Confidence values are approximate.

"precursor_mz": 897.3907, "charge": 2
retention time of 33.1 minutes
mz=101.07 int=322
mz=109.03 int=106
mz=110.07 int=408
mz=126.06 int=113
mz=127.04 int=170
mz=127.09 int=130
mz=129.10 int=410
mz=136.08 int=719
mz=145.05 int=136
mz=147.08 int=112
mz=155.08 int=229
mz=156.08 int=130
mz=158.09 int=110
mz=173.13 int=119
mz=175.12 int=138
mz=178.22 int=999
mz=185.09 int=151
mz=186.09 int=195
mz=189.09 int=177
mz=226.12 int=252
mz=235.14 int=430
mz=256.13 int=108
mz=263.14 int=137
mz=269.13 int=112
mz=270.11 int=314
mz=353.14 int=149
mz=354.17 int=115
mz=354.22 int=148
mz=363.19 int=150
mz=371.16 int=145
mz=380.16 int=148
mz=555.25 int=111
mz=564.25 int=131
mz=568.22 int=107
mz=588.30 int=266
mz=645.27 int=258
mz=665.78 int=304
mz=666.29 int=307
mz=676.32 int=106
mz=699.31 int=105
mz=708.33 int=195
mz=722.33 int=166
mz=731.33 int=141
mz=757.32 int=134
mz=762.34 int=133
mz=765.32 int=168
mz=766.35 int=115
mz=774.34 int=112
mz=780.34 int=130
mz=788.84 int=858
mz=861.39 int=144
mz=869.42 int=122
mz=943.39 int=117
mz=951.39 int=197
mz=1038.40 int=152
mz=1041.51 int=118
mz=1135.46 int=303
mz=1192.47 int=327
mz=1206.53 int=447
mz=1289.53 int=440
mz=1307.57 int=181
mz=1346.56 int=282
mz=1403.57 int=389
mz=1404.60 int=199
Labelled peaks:
101.07 imm(Q)
136.08 imm(Y)
158.09 y1-NH3
175.12 y1
235.14 a2
263.14 b2
371.16 internal PSGE
568.22 y10²⁺
645.27 y12²⁺
757.32 y15-H2O²⁺
765.32 y6
951.39 y8
1038.40 y9
1135.46 y10
1192.47 y11
1289.53 y12
1346.56 y13
1403.57 y14
Peptide: YVQGGPGPSGEC(cam)C(cam)NGVR
Match probability: 0.99
Alternative assignments: none found
Modifications: carbamidomethylation on C12 and carbamidomethylation on C13
Calculated mass: 1792.7621 Da
Intensity explained: 33%
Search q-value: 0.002
Observed mass: 1792.767 Da
Order not shown by the fragments: Y1-V2, G10-E11, C12-V16

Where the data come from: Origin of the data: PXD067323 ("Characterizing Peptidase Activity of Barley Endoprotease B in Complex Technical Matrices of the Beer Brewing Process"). Species in the dataset: Hordeum vulgare subsp. vulgare and Komagataella phaffii. No enzymatic digestion preceded the measurement of these peptides. Acquisition details: instrument Orbitrap Fusion Lumos, fragmentation HCD.